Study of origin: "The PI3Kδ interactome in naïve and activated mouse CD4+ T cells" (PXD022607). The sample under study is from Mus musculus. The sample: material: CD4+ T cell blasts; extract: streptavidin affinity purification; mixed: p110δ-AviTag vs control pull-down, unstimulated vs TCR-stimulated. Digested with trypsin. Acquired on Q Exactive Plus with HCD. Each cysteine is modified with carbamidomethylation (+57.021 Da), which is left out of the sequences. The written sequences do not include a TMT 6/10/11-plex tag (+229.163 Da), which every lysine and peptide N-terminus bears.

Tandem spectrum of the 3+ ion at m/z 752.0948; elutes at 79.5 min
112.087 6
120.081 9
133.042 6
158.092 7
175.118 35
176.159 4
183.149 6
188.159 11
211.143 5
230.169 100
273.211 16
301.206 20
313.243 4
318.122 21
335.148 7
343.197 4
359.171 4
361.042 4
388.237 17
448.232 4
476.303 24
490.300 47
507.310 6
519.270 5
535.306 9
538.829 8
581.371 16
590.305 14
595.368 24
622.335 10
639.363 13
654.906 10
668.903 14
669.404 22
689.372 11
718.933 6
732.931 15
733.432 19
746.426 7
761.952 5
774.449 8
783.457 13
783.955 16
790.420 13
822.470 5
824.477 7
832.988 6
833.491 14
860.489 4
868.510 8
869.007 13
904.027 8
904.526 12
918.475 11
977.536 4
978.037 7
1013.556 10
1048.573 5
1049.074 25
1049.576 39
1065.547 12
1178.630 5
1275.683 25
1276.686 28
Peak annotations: y1 (175.118); y2 (335.148); y3 (448.232); y4 (519.270); y5 (590.305); y6 (689.372); y7 (790.420); y8 (918.475); y9 (1065.547); y10 (1178.630); y11 (1275.683); y13++ (860.489); y15++ (977.536); b1 (301.206); b2 (388.237); b3 (535.306); b4 (622.335); b5++ (490.300); b6++ (538.829); b7++ (595.368); b8++ (668.903); b9++ (732.931); b10++ (783.457); b11++ (832.988); b12++ (868.510); b13++ (904.027); y1-NH3 (158.092); y2-NH3 (318.122); b10-H2O++ (774.449); b11-NH3++ (824.477); a1 (273.211); a3 (507.310); precursor-NH3+++ (746.426); internal PL-CO (183.149); internal PL (211.143); internal TVAA (343.197); imm R-NH3 (112.087); imm F (120.081); imm C(cam) (133.042); whole tag (230.169); b8++ M+1 (669.404); b9++ M+1 (733.432); b10++ M+1 (783.955); b12++ M+1 (869.007); b13++ M+1 (904.526); y15++ M+1 (978.037); y11 M+1 (1276.686)
Call: ASFSKPLFQTVAAICR, 99%
Elemental formula: C97[13C]8H170N24[15N]2O26S
Monoisotopic mass: 2253.2709 Da
Error: -3.7 ppm
Explained intensity: 77%
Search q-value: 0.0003
Species: Mus musculus
Precursor neutral mass: 2253.263 Da